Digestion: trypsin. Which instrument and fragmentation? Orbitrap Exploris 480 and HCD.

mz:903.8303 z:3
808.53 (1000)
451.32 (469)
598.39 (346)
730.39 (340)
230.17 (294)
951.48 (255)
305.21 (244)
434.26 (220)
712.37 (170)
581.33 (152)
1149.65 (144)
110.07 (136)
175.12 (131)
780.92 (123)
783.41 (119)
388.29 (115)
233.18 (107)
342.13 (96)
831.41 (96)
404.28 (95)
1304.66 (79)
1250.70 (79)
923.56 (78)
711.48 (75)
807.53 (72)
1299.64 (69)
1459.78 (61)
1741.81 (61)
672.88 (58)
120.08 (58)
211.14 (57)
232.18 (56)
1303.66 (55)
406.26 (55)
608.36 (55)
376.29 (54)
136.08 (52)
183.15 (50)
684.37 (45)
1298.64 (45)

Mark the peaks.
451.32 is y1; 598.39 is y2; 711.48 is y3; 808.53 is y4; 923.56 is y5; 1149.65 is y7; 1250.70 is y8; 434.26 is b1; 581.33 is b2; 712.37 is b3; 783.41 is b4; 608.36 is b5^2; 672.88 is b6^2; 1459.78 is b7; 730.39 is b7^2; 780.92 is b8^2; 951.48 is b11^2; 406.26 is a1; 684.37 is a3; 183.15 is int PL-CO; 211.14 is int PL; 342.13 is int PED; 120.08 is imm. F; 305.21 is tag ion

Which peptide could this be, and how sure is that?
(+304.21)-EFMAK(+304.21)EDTPEDPLFK(+304.21) 0.99

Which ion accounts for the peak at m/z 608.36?
m/z: 608.36 | Ion: b5^2 | Description: the first 5 residues (EFMAK), charge 2+

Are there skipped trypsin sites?
Uncut after K5; total 1.

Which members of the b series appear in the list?
b1, b2, b3, b4, b5, b6, b7, b8 and b11.

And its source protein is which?
Dehydrogenase/reductase SDR family member 1 (Dhrs1, Q99L04), residues 203 to 217.